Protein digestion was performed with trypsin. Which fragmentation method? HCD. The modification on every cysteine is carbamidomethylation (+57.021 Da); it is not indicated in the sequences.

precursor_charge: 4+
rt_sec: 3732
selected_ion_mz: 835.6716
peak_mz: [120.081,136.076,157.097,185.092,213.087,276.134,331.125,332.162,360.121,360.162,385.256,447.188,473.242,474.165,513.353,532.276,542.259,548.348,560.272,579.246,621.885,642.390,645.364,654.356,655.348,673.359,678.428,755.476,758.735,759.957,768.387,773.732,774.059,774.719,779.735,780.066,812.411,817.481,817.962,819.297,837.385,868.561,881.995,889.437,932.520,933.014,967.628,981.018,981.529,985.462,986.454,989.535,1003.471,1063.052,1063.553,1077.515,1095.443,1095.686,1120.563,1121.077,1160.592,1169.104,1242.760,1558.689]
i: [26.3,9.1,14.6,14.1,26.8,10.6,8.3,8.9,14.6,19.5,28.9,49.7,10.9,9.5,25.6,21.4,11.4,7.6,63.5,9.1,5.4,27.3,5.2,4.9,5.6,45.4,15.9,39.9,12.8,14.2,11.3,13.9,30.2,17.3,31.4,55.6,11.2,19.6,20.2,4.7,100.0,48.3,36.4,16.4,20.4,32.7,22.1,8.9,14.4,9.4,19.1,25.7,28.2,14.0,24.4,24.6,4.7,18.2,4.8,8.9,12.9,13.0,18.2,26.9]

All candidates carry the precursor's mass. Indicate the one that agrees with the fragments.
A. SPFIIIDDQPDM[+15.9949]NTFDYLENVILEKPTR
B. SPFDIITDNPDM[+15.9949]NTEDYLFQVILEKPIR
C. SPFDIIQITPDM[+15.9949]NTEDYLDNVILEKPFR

Best fit: B
Matching the b and y ions to the spectrum gives 2 for A, 27 for B and 5 for C.

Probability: 0.99
Peak identities:
560.272,b5
780.066,y19+++ M+1
447.188,b4
868.561,y7
673.359,b6
755.476,y6
881.995,y14++
933.014,y15++ M+1
779.735,y19+++
385.256,y3
1003.471,b9
642.390,y5
213.087,internal-PD
120.081,imm(F)
989.535,y16++
513.353,y4
1063.553,y17++ M+1
967.628,y8
532.276,a5
932.520,y15++
817.481,y13++
986.454,b9-NH3
1095.686,y9
1242.760,y10
889.437,b8
678.428,y11++
360.121,internal-PDM[+15.9949]
157.097,a2
759.957,y12++
185.092,b2
1063.052,y17++
1169.104,y19++
1160.592,y19-NH3++
542.259,b5-H2O
473.242,internal-PFDI
276.134,internal-FQ
474.165,internal-NPDM[+15.9949]
985.462,b9-H2O
136.076,imm(Y)
981.018,y16-NH3++
332.162,b3
331.125,internal-TDN
548.348,y9++
655.348,b6-H2O
621.885,y10++
645.364,a6
1120.563,y18++